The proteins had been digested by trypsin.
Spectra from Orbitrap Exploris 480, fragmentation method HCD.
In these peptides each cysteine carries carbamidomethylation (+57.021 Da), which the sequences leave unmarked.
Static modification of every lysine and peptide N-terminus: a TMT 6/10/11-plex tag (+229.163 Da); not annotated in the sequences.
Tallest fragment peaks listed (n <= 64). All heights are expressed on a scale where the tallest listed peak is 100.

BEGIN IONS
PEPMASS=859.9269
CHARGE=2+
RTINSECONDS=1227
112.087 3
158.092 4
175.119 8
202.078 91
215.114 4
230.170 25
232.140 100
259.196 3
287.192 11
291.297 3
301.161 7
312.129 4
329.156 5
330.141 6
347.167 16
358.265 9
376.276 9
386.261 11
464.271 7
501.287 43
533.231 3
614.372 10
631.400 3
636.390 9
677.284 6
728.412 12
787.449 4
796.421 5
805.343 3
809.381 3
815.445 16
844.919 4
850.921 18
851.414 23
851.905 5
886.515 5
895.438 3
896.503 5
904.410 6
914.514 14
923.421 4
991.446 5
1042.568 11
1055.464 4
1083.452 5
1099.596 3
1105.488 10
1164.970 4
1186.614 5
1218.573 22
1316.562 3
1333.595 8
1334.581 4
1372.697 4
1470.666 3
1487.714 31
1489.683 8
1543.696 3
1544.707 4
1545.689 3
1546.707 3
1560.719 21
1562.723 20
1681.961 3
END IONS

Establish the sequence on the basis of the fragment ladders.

The precursor sits at m/z 859.9269 with charge 2+, so the neutral mass is 1717.839 Da.

y series, reading in from the C-terminus, initial value water plus a proton (19.018):
y1 175.119: +156.101 = R
y2 232.140: +57.021 = G
y3 347.167: +115.027 = perhaps D
y 533.231: +186.064 = a mass that would fit W, or A + D, or E + G
y 677.284: +144.053 = a mass that would fit G + S
y 805.343: +128.059 = Q
y 904.410: +99.067 = V
y 991.446: +87.036 = S
y 1105.488: +114.042 = N
y 1218.573: +113.085 = L/I
y 1333.595: +115.022 = D
Remainder from the last y ion to MH+: 385.25 = a mass that would fit R, or G + V, after taking off the terminal +229.16

The b series is read from the N-terminus and starts from a proton (1.007):
b1 287.192: +286.185 = G with the terminal +229.16
b2 386.261: +99.069 = V
b3 501.287: +115.026 = D
b4 614.372: +113.085 = L/I
b5 728.412: +114.040 = N
b6 815.445: +87.033 = S
b7 914.514: +99.069 = V
b8 1042.568: +128.054 = Q
b9 1099.596: +57.028 = G
b10 1186.614: +87.018 = S
b 1372.697: +186.083 = a mass that would fit W, or A + D, or E + G, or S + V
b 1487.714: +115.017 = perhaps D
Between the last b ion and the whole peptide (MH+ - H2O): 213.12 = a mass that would fit G + R, or N + V

So far the sequence reads GVDLNSVQGS{186.083}{115.017}GR, with masses in place of the unread parts. I and L are not distinguished.

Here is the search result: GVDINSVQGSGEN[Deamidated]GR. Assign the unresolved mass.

186.083 = GE (calculated 186.064)
115.017 = N[Deamidated] (calculated 115.027)
Peptide mass: 1717.843 Da (calculated).

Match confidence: confident, 99%
Labelled peaks: 232.140 y2, 501.287 b3, 1487.714 b13, 230.170 intact tag, 851.414 parent-NH3++, 1218.573 y12, 850.921 parent-H2O++, 347.167 y3, 815.445 b6, 914.514 b7, 728.412 b5, 1042.568 b8, 287.192 b1, 386.261 b2, 1105.488 y11, 614.372 b4, 358.265 a2, 1333.595 y13, 175.119 y1, 330.141 y3-NH3, 904.410 y9, 677.284 y7, 886.515 a7, 991.446 y10, 1186.614 b10, 329.156 y3-H2O, 896.503 b7-H2O, 1372.697 b12, 158.092 y1-NH3, 215.114 y2-NH3, 787.449 a6, 1099.596 b9, 112.087 R-NH3 immonium, 805.343 y8, 533.231 y5, 1316.562 y13-NH3, 259.196 a1